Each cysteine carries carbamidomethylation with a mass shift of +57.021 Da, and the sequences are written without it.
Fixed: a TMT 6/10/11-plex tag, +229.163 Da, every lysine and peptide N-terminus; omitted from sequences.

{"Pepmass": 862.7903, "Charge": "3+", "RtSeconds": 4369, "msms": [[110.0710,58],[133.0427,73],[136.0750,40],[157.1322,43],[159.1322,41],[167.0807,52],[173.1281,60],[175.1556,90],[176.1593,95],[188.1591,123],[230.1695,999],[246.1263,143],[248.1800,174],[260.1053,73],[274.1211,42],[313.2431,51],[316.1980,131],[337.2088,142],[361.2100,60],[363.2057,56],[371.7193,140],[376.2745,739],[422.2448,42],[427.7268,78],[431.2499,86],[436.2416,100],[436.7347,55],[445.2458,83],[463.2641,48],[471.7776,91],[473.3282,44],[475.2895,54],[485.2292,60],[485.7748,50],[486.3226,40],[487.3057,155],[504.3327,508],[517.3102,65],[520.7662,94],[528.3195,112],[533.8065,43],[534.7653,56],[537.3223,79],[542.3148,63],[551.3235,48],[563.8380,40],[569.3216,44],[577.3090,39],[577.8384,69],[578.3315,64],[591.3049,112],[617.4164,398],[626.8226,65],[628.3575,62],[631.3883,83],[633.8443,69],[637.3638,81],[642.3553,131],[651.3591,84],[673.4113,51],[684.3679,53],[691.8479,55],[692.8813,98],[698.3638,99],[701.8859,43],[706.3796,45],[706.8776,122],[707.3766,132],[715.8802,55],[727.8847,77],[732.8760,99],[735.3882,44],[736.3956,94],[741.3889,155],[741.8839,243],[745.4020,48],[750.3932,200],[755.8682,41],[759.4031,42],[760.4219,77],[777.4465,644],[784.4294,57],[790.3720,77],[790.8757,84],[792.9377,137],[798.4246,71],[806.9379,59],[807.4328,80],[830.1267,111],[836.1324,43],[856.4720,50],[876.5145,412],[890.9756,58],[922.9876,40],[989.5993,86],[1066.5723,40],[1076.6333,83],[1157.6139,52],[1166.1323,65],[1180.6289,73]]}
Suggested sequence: MRRS(ph)EVLAEESIVCLQK (0.99)
Modified residues: phosphorylation on S4
Molecular formula: C101[13C]8H191N28[15N]2O35PS2
Calculated mass: 2585.3476 Da
Protein: Protein regulator of cytokinesis 1 (PRC1, O43663)
Precursor neutral mass: 2585.349 Da
Order taken from the database: S4-E5
Peak assignments: 230.1695 [cleaved tag], 376.2745 [y1], 777.4465 [y4], 504.3327 [y2], 876.5145 [y5], 617.4164 [y3], 750.3932 [b11-98(2+)], 487.3057 [y2-17], 246.1263 [int CL-28], 337.2088 [b3(2+)], 371.7193 [b4-98(2+)], 707.3766 [b10-98(2+)+i], 642.3553 [b9-98(2+)], 706.8776 [b10-98(2+)], 591.3049 [b7(2+)], 830.1267 [p-98(3+)], 436.2416 [b5-98(2+)], 989.5993 [y6], 790.8757 [b11-17(2+)], 1076.6333 [y7], 807.4328 [b12-98(2+)+i], 790.3720 [b11-18(2+)], 760.4219 [y4-17], 133.0427 [C(cam) immonium], 260.1053 [int VC], 577.8384 [b8-98(2+)], 517.3102 [b2], 626.8226 [b8(2+)], 542.3148 [b7-98(2+)], 361.2100 [b1], 485.2292 [b5(2+)], 806.9379 [b12-98(2+)], 534.7653 [b6(2+)], 673.4113 [b3], 856.4720 [b13-98(2+)], 485.7748 [b6-98(2+)], 274.1211 [int CL], 755.8682 [b10(2+)], 486.3226 [y2-18]

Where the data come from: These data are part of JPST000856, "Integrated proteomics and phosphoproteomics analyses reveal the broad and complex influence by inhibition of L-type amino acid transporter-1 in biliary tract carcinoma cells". Biological source: Homo sapiens. Recorded for this sample: strain: KKU-213; material: biliary tract cancer cells; extract: IMAC phosphopeptide enrichment. Peptides were generated by digestion with trypsin. The data come from Q Exactive.